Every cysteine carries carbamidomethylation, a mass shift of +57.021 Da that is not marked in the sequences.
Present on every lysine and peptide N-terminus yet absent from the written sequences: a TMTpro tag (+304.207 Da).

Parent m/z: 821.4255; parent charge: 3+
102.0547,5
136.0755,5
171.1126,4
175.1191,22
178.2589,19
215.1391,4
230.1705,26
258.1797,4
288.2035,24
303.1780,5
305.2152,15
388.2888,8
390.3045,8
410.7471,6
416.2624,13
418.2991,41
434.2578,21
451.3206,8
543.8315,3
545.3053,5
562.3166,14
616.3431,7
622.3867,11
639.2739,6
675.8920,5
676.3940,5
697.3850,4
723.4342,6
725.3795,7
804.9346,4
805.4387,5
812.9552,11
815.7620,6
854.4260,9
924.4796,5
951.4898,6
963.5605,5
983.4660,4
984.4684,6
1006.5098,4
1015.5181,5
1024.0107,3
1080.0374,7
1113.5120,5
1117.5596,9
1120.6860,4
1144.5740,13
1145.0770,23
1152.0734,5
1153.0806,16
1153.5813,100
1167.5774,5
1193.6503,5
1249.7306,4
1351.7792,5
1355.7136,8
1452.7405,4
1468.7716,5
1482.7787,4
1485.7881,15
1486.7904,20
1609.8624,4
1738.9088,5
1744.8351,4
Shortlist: unidentified
Observed mass: 2461.255 Da

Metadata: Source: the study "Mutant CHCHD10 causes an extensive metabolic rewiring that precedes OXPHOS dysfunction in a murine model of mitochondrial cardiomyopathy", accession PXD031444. Sampled organism(s): Mus musculus. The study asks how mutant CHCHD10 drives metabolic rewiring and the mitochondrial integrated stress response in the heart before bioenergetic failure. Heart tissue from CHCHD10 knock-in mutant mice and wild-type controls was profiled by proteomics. Sample conditions: material: heart. Proteolytic enzyme: trypsin. The instrument was Orbitrap Fusion Lumos, and the fragmentation method was HCD.